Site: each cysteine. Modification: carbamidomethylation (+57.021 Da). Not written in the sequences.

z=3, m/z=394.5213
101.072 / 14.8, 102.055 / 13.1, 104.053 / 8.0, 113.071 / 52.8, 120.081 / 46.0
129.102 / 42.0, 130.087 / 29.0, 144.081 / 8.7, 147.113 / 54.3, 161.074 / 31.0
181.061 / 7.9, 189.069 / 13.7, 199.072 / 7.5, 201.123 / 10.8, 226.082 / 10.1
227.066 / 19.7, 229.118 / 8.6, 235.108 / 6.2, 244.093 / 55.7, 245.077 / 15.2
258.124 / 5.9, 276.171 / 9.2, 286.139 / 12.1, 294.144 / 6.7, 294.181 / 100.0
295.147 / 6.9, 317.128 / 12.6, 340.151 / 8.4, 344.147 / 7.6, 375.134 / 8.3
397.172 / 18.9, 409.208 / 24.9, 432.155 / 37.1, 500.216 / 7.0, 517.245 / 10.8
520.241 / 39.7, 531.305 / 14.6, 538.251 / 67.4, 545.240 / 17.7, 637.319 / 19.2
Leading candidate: GMQDLVEDFK, probability 99%
Mods: none
Intensity explained: 80%
Bonds covered: 8 of 9
Order not fixed by the main ion series: G1-M2
Assignments:
mz,ion
101.072,immonium Q
102.055,immonium E
104.053,immonium M
120.081,immonium F
129.102,y1-H2O
130.087,y1-NH3
147.113,y1
161.074,a2
189.069,b2
201.123,DL-CO internal
227.066,ED-H2O internal
229.118,DL internal
244.093,QD internal
245.077,ED internal
276.171,y2-H2O
294.181,y2
317.128,b3
344.147,VED internal
375.134,MQD internal
409.208,y3
432.155,b4
517.245,a5
520.241,y4-H2O
538.251,y4
545.240,b5
637.319,y5

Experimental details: The sample comes from Homo sapiens. The sample: material: saliva; clinical group: healthy; fraction: 1. Proteolysis: trypsin. Peptide fragmentation: HCD.